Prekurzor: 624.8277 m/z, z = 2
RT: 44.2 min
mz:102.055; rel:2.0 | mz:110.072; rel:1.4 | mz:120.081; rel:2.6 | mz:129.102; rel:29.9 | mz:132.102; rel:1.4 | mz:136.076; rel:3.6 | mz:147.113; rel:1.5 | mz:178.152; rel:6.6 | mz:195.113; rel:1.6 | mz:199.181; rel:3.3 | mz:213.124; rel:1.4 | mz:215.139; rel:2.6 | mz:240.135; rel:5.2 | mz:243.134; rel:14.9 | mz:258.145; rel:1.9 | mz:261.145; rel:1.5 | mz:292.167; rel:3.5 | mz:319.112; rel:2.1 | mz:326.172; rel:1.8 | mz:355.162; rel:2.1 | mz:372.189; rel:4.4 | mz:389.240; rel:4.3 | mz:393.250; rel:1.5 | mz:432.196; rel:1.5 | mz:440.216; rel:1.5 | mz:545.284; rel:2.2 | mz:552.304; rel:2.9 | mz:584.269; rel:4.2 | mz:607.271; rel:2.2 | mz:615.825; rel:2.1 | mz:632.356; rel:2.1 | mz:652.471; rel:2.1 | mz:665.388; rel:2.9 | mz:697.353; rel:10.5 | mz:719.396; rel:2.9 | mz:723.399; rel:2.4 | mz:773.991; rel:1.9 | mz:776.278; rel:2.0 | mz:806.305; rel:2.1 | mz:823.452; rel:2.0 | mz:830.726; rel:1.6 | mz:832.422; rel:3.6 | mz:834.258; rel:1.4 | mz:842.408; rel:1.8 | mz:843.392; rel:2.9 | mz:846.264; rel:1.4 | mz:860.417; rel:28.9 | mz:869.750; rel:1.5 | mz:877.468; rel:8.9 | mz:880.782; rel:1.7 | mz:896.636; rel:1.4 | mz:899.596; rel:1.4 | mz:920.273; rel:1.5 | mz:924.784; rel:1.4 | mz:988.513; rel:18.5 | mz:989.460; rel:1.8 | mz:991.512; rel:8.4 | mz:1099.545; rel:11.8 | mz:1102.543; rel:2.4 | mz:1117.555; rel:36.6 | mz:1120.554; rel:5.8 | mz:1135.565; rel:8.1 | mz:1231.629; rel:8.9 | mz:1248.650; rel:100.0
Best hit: KENPDIYKEL, 99%
Chemical formula: C56H89N13O19
Calculated mass: 1247.6398 Da
Protein: WW domain-binding protein 11 (WBP11, Q9Y2W2)
Protein's organism: Homo sapiens
Neutral mass: 1247.641 Da
What each peak is:
ion	m/z
y1	132.102
y2	261.145
y3	389.240
y4	552.304
y5	665.388
y7	877.468
y8	991.512
y9	1120.554
b2	258.145
b3	372.189
b5	584.269
b6	697.353
b7	860.417
b8	988.513
b9	1117.555
y2-H2O	243.134
y9-H2O	1102.543
b2-H2O	240.135
b3-NH3	355.162
b7-H2O	842.408
b7-NH3	843.392
b9-H2O	1099.545
a7	832.422
parent-H2O++	615.825
parent	1248.650
internal YK	292.167
internal PDI	326.172
internal NPDI	440.216
imm E	102.055
imm Y	136.076

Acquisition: Sample organism: Homo sapiens. Conditions of this sample: strain: HCT116; material: colon cancer cells. A protease was not used on the sample before the peptides were measured. What were the spectra measured on? Orbitrap Fusion Lumos.